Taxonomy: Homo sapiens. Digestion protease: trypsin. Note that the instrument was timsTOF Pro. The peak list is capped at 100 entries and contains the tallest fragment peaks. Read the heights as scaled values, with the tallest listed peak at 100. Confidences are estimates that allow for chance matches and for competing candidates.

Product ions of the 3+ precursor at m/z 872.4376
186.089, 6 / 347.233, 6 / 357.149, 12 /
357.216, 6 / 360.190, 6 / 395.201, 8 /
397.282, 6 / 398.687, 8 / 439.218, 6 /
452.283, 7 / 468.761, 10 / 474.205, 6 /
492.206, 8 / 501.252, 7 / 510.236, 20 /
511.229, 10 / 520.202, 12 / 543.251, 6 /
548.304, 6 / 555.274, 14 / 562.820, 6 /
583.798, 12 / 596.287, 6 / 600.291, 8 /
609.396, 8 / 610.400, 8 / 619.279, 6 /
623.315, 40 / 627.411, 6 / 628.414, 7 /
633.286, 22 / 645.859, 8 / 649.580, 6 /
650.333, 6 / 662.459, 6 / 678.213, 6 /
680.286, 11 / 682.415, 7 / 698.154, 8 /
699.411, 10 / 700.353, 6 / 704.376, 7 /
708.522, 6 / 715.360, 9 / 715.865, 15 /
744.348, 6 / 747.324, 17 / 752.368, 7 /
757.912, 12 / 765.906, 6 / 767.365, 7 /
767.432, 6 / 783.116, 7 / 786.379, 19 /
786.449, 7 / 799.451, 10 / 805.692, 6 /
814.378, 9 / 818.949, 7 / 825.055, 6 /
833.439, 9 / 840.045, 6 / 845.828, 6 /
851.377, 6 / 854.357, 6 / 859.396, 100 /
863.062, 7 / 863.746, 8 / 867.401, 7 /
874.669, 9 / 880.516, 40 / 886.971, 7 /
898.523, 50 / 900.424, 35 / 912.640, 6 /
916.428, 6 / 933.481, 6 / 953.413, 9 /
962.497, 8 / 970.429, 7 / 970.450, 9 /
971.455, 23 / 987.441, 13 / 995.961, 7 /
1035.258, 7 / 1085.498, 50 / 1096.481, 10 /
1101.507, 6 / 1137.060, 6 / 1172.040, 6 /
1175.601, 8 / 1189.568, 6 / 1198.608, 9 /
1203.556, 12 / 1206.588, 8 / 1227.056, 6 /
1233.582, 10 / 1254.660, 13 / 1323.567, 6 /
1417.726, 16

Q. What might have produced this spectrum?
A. VILTSIDGVPGSDYINANYIDGYR
Match confidence: secure, 99%

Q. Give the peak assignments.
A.
395.201	y3
510.236	y4
623.315	y5
786.379	y6
900.424	y7
971.455	y8
1085.498	y9
543.251	y9(2+)
1198.608	y10
859.396	y15(2+)
627.411	b6
799.451	b8
898.523	b9
1254.660	b13
1417.726	b14
609.396	b6-H2O
880.516	b9-H2O
186.089	internal NA
520.202	internal PGSDY
633.286	internal PGSDYI

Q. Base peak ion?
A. The peak at m/z 859.396 is assigned to y15(2+), which represents the last 15 residues (PGSDYINANYIDGYR), charge 2+.

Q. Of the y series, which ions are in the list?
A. y3, y4, y5, y6, y7, y8, y9, y10 and y15.